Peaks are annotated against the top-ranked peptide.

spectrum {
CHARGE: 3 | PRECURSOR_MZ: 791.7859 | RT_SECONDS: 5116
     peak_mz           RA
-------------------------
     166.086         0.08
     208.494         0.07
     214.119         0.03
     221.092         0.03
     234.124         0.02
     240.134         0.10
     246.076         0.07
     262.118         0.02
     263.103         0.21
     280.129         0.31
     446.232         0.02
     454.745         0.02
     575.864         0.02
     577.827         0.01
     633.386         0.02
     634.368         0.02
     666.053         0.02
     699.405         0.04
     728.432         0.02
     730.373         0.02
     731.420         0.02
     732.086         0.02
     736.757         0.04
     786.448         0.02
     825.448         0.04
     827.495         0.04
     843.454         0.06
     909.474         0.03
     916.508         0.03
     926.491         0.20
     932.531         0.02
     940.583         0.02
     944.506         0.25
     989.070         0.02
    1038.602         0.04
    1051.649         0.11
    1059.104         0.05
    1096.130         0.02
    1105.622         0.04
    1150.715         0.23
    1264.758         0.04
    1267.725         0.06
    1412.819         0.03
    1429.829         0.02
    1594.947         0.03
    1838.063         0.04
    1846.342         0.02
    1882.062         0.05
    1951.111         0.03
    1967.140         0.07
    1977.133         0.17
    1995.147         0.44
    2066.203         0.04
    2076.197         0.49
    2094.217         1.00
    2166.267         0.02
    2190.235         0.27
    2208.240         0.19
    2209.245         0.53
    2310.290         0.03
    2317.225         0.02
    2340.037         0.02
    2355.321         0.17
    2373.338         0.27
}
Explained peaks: y1+ = 166.086 | y2+ = 280.129 | y13+ = 1429.829 | b6+ = 730.373 | b7+ = 843.454 | b8+ = 944.506 | b10++ = 577.827 | b11+ = 1267.725 | b11++ = 634.368 | b14+ = 1594.947 | b17+ = 1882.062 | b18+ = 1995.147 | b19+ = 2094.217 | b20+ = 2208.240 | y2-H2O+ = 262.118 | y2-NH3+ = 263.103 | y13-NH3+ = 1412.819 | b2-H2O+ = 240.134 | b7-H2O+ = 825.448 | b8-H2O+ = 926.491 | b17-H2O++ = 932.531 | b18-H2O+ = 1977.133 | b18-H2O++ = 989.070 | b19-H2O+ = 2076.197 | b19-H2O++ = 1038.602 | b20-H2O+ = 2190.235 | b20-NH3++ = 1096.130 | a8+ = 916.508 | a18+ = 1967.140 | parent+ = 2373.338 | internal VN = 214.119
Plausible peptides:
- EKSKEQLTPLIKKAGTELVNF (99%)
Chemical formula: C107H181N27O33 | Bond coverage: 10 of 20 | Protein: Apolipoprotein A-II (APOA2, P02652) | Precursor neutral mass: 2372.336 Da | Order taken from the database: E1-Q6, P9-L10, K12-A14, G15-E17

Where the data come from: The sample was taken from Homo sapiens. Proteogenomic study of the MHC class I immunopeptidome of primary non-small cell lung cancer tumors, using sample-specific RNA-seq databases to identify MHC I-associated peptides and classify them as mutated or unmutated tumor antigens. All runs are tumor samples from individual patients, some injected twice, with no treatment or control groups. Conditions of this sample: material: lung tumor tissue; clinical group: non-small cell lung carcinoma; extract: MHC class I immunoprecipitation (W6/32), eluted peptides. The peptides were measured without protease digestion. The measurements were made on orbitrap.